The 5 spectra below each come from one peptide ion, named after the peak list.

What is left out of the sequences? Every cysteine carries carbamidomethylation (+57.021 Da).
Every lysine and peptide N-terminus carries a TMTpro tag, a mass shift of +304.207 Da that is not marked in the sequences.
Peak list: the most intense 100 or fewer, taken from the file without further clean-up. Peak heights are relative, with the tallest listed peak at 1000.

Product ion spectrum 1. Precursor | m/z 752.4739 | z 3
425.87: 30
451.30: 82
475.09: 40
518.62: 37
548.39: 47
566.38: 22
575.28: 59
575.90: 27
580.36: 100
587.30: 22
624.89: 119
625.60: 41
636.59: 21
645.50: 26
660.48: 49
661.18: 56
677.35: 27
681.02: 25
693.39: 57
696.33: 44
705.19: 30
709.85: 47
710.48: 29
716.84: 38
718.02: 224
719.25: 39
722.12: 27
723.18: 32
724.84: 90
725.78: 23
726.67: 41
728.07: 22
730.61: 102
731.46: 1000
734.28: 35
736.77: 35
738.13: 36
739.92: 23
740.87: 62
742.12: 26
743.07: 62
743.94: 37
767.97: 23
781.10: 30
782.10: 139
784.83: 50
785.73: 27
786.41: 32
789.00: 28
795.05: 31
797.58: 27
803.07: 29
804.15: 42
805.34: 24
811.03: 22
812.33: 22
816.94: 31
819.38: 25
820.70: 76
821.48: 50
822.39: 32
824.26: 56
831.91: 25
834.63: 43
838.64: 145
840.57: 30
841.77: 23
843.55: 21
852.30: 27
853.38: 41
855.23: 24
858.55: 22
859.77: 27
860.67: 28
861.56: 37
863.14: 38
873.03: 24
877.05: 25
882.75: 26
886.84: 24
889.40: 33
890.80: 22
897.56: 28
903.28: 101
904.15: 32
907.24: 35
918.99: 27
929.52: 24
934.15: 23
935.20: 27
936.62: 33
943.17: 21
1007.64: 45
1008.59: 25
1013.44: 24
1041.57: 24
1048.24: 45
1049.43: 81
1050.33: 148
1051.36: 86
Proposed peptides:
- KLVSIVADQLEK - very high
Theoretical neutral mass: 2254.4082 Da
Mass error: -3.7 ppm
Explained intensity: 20%
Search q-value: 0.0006
Fragment ions: y1 (451.30), y2 (580.36), b6 2+ (624.89), y3 (693.39), b8 2+ (718.02), b9 2+ (782.10), b10 2+ (838.64), b11 2+ (903.28), y6 (1007.64), y6 iso1 (1008.59)

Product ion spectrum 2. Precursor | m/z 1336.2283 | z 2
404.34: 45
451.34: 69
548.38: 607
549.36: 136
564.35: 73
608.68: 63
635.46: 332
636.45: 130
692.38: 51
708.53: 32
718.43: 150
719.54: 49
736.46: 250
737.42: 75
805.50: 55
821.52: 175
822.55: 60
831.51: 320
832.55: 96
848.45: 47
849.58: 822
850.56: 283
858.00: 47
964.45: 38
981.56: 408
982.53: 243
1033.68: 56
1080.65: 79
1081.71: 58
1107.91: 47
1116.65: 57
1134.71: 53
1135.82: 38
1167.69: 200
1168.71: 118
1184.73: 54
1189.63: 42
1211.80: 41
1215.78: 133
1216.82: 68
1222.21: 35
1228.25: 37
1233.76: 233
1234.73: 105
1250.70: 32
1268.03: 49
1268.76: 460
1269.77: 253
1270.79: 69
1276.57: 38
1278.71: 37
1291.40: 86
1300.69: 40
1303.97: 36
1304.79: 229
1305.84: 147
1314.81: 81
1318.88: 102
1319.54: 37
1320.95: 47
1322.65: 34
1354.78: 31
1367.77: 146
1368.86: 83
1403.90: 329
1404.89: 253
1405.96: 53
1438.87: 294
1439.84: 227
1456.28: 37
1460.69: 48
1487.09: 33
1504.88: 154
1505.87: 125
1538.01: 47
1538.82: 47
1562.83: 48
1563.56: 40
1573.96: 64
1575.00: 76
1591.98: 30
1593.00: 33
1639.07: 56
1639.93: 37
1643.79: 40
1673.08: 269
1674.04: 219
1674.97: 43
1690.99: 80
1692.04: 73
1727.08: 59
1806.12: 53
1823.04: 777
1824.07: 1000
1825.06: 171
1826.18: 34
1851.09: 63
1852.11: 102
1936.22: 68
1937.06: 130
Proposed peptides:
- VCATLPSTVAVTSVCWSPK - very high
Theoretical neutral mass: 2670.4370 Da
Mass error: +1.9 ppm
Explained intensity: 82%
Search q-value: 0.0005
Fragment ions: b1 (404.34), y1 (451.34), y2 (548.38), y2 iso1 (549.36), b2 (564.35), y3 or b3 (635.46), a4 (708.53), b4-H2O (718.43), b4-H2O iso1 (719.54), b4 (736.46), b4 iso1 (737.42), y4 (821.52), y4 iso1 (822.55), b5-H2O (831.51), b5-H2O iso1 (832.55), b5 (849.58), b5 iso1 (850.56), y5 (981.56), y5 iso1 (982.53), b7 (1033.68), y6 (1080.65), y6 iso1 (1081.71), b8-H2O (1116.65), b8 (1134.71), b8 iso1 (1135.82), y7 (1167.69), y7 iso1 (1168.71), b9-H2O (1215.78), b9-H2O iso1 (1216.82), b9 (1233.76), b9 iso1 (1234.73), y8-H2O (1250.70), y8 (1268.76), y8 iso1 (1269.77), b10 (1304.79), b10 iso1 (1305.84), y9 (1367.77), y9 iso1 (1368.86), b11 (1403.90), b11 iso1 (1404.89), y10 (1438.87), y10 iso1 (1439.84), b12 (1504.88), b12 iso1 (1505.87), y11 (1538.01), y11 iso1 (1538.82), b13-H2O (1573.96), b13 (1591.98), b13 iso1 (1593.00), y12 (1639.07), y12 iso1 (1639.93), b14-H2O (1673.08), b14-H2O iso1 (1674.04), b14 (1690.99), b14 iso1 (1692.04), y14 (1823.04), y14 iso1 (1824.07), b15 (1851.09), y15 (1936.22)

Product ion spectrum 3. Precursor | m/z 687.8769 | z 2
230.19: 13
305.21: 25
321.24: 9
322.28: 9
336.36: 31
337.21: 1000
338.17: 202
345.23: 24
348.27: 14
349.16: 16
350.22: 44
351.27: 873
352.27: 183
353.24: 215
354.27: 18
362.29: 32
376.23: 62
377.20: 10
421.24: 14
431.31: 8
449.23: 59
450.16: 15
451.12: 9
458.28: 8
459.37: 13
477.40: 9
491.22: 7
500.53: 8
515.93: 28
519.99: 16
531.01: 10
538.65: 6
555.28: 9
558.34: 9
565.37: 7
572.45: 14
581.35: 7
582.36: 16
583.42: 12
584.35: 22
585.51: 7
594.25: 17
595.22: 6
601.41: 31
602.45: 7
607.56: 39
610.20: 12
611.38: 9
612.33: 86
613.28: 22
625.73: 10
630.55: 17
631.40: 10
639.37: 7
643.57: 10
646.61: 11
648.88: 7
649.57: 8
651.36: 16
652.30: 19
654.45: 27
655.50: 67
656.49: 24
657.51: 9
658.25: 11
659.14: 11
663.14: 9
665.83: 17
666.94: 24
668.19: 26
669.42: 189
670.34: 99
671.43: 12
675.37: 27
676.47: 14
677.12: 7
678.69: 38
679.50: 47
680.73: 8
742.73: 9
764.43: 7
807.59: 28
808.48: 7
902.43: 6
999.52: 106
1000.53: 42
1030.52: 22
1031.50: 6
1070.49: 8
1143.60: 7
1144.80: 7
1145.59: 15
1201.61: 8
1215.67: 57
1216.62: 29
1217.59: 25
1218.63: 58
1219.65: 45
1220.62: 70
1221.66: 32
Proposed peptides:
- APQYHEIGR - high
Theoretical neutral mass: 1373.7376 Da
Mass error: +1.2 ppm
Explained intensity: 7%
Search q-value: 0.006
Fragment ions: y3 (345.23), b1 (376.23), b1 iso1 (377.20), b3-NH3 (584.35), b3-NH3 iso1 (585.51), b3 (601.41), b3 iso1 (602.45), y8 (999.52), y8 iso1 (1000.53), b6 (1030.52), b6 iso1 (1031.50)

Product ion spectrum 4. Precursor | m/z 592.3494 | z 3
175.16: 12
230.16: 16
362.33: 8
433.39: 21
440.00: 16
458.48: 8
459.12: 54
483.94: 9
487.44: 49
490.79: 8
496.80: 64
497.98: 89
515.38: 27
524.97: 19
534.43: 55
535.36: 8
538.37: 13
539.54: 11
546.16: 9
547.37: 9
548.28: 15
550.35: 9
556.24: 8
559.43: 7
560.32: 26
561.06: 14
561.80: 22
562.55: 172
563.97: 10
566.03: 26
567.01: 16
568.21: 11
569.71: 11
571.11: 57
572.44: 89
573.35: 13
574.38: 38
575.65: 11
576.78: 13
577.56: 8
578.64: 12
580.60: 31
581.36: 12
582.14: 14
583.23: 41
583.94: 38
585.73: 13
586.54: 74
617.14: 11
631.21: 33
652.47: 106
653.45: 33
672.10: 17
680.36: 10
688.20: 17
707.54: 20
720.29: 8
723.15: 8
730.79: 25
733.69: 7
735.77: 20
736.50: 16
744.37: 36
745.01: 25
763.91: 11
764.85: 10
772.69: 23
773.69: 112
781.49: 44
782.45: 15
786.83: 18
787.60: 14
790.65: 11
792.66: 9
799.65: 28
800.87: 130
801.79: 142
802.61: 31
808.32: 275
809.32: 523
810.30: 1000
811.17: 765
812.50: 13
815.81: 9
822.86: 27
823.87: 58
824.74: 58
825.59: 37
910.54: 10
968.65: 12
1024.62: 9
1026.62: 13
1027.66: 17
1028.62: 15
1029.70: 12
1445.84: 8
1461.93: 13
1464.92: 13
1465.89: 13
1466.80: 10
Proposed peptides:
- GAKEEHGGLIR - high
Theoretical neutral mass: 1774.0347 Da
Mass error: -4.7 ppm
Explained intensity: 17%
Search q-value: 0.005
Fragment ions: b8 3+ (459.12), b9 3+ (496.80), b4 2+ (497.98), y5 (515.38), b5 2+ (562.55), precursor-H2O 3+ (586.54), b6 2+ (631.21), y6 (652.47), y6 iso1 (653.45), b9 2+ (744.37), y7 (781.49), y7 iso1 (782.45), b10 2+ (800.87)

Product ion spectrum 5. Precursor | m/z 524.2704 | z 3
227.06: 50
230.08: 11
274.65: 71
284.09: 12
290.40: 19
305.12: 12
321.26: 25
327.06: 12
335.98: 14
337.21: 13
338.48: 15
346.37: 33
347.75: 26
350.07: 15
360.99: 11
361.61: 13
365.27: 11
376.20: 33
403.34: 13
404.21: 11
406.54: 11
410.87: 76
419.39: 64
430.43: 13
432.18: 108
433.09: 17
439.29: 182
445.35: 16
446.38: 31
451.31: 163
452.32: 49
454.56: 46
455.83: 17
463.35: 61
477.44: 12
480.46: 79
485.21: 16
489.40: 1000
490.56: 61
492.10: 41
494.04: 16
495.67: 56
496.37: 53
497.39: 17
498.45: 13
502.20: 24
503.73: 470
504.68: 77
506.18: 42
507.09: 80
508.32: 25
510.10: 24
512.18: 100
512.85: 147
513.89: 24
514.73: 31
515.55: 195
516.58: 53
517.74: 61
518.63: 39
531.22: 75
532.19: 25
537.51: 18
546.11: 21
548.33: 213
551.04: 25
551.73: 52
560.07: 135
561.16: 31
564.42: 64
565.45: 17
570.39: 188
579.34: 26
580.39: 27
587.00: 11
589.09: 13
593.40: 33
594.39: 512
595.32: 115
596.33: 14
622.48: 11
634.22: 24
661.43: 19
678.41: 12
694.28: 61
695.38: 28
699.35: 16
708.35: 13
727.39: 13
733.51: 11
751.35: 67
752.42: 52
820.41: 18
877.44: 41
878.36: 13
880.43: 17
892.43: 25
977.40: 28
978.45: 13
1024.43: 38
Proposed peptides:
- SAMPEGYVQER - very high
Theoretical neutral mass: 1569.7782 Da
Mass error: +7.1 ppm
Explained intensity: 44%
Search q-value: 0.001
Fragment ions: y5 2+ (347.75), y6 2+ (376.20), y3 (432.18), y3 iso1 (433.09), b6 2+ (439.29), b2 (463.35), y8 2+ (489.40), b7-H2O 2+ or b7-NH3 2+ (512.18), y4 (531.22), y4 iso1 (532.19), b8 2+ (570.39), b3 (594.39), b3 iso1 (595.32), y5 (694.28), y5 iso1 (695.38), y6 (751.35), b6 (877.44), b6 iso1 (878.36), y8 (977.40), y8 iso1 (978.45)

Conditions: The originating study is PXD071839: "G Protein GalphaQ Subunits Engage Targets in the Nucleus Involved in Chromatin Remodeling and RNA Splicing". The sample was sourced from Homo sapiens. Sample details: strain: HEK293A; material: cells; extract: streptavidin pulldown of biotinylated proteins; multiplexed conditions: Galphaq(Q209L)-TurboID, Galphaq(wild type)-TurboID, TurboID-CaaX control. Digest: trypsin. Spectra from Orbitrap Fusion, fragmentation method CID. Fragment tolerance: 0.5 m/z.